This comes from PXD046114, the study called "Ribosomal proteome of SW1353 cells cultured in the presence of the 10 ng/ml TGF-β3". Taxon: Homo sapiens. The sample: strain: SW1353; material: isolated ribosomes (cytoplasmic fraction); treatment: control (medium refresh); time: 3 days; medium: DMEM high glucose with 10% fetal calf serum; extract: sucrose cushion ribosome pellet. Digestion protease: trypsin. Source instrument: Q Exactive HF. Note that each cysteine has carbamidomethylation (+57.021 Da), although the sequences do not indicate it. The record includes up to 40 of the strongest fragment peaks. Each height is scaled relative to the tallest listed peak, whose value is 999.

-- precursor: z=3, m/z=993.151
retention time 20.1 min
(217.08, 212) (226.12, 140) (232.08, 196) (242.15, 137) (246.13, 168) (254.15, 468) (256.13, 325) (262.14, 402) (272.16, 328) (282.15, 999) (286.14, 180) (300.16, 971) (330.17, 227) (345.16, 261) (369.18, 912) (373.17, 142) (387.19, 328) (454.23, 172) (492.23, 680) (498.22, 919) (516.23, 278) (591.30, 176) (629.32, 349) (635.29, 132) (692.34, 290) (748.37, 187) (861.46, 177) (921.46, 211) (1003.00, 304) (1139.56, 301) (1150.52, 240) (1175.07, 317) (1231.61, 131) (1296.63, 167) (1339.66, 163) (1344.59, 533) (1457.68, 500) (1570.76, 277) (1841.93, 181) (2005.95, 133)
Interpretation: GDLQPQLDSALQDVNDMYLLLEETEK
Confidence: weak, 60%
Annotation: 692.34 [y11^2], 748.37 [y6], 286.14 [b3], 861.46 [y7], 635.29 [y5]